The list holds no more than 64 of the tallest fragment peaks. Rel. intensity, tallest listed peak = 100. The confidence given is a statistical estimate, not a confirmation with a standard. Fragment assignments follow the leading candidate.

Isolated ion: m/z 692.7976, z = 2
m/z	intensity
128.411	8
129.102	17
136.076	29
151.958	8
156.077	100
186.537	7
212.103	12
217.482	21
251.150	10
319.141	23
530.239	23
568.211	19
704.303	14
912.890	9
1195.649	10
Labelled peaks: 156.077: y_1, 136.076: imm. Y, 319.141: y_2, 530.239: y_4, 568.211: b_6, 704.303: y_6, 212.103: int PN, 251.150: int HI
Top hit: NDGGSHISSPNYH
Posterior probability: 90%
Mods: none; Chemical formula: C57H81N19O22; Calculated monoisotopic mass: 1383.5804 Da; Mass error: +0.2 ppm; Cleavages seen: 5 of 12; Neutral mass: 1383.581 Da; Peptide ends: one end was not made by the enzyme; Stretches of unproven order: N1-H6, P10-N11

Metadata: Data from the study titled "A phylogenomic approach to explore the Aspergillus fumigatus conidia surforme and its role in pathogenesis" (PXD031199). Recorded for this sample: material: conidial surface peptides (trypsin shaving); medium: potato dextrose agar. Digested with trypsin. Measured on Q Exactive HF.